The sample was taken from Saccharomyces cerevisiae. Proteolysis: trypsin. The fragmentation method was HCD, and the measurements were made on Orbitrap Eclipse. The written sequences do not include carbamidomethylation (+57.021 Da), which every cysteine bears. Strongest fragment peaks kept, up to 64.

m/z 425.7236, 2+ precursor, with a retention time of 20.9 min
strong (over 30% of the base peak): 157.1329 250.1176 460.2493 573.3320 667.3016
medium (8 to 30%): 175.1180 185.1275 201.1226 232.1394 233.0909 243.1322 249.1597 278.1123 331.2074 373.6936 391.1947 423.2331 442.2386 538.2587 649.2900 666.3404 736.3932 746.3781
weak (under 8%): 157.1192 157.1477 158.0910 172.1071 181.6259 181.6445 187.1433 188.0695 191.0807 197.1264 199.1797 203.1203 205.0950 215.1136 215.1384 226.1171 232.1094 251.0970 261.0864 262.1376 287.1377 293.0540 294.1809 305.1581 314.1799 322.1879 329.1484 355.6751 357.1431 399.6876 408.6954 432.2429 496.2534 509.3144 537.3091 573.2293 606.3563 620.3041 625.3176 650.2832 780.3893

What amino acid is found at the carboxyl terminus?
R, that is, arginine.

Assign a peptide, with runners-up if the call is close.
NYLEVGR
ID confidence: near certain

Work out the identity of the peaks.
y1-NH3 (158.0910), y1 (175.1180), y2-NH3 (215.1136), int. LE-CO (215.1384), y2 (232.1394), int. LE (243.1322), a2 (250.1176), b2-NH3 (261.0864), b2 (278.1123), y3-NH3 (314.1799), y3 (331.2074), b3 (391.1947), y4-H2O (442.2386), y4 (460.2493), y5 (573.3320), y6 (736.3932)
Looks chimeric with: AIEDTFR (2+), giving b2 (185.1275), y2 (322.1879), y3 (423.2331), y4 (538.2587), y5 (667.3016), y6 (780.3893)